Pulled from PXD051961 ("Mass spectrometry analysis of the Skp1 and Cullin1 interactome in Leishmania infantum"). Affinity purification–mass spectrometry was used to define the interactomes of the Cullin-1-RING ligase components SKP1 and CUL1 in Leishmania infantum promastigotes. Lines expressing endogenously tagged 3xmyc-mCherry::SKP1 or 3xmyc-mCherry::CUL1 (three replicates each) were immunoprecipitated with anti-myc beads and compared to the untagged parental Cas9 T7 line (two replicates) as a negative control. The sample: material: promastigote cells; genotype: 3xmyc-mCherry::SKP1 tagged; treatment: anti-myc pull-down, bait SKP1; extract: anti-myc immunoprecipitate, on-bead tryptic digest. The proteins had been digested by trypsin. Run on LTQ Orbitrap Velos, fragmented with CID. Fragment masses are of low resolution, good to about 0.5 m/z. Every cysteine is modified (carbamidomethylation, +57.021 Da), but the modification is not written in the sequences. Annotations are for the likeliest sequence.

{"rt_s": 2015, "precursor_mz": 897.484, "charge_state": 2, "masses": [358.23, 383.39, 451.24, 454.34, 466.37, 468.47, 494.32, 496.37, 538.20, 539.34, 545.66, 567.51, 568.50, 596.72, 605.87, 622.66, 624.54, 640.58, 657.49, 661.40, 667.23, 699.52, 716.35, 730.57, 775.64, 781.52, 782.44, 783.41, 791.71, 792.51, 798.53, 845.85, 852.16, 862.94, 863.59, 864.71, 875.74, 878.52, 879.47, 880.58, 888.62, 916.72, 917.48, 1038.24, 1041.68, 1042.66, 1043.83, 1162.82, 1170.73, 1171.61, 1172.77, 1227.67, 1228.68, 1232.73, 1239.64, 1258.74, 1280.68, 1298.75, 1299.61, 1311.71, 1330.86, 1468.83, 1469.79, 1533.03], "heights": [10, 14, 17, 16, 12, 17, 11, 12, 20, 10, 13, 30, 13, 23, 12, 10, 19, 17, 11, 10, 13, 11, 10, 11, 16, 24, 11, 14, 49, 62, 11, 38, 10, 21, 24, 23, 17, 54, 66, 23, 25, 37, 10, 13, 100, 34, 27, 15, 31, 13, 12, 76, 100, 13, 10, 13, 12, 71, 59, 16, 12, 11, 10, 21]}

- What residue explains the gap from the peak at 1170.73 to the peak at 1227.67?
  The gap is 56.94, which matches glycine (G), residue mass 57.02.

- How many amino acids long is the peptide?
  The peptide is 16 residues long.

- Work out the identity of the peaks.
  383.39 = b4, 468.47 = a5, 496.37 = b5, 567.51 = b6, 568.50 = b6 13C, 624.54 = b7, 781.52 = y6, 782.44 = y6 13C, 791.71 = y14²⁺, 878.52 = y7, 916.72 = b9, 1041.68 = y8, 1042.66 = y8 13C, 1170.73 = y9, 1171.61 = y9 13C, 1227.67 = y10, 1280.68 = y11-H2O, 1298.75 = y11, 1299.61 = y11 13C, 1468.83 = y13, 1469.79 = y13 13C, 1533.03 = b14

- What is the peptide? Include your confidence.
  LVLGLAGEYPNEYLSR - fairly high, 90%

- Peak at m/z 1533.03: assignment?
  Ion: b14. m/z: 1533.03. Corresponds to the first 14 residues (LVLGLAGEYPNEYL), charge 1+.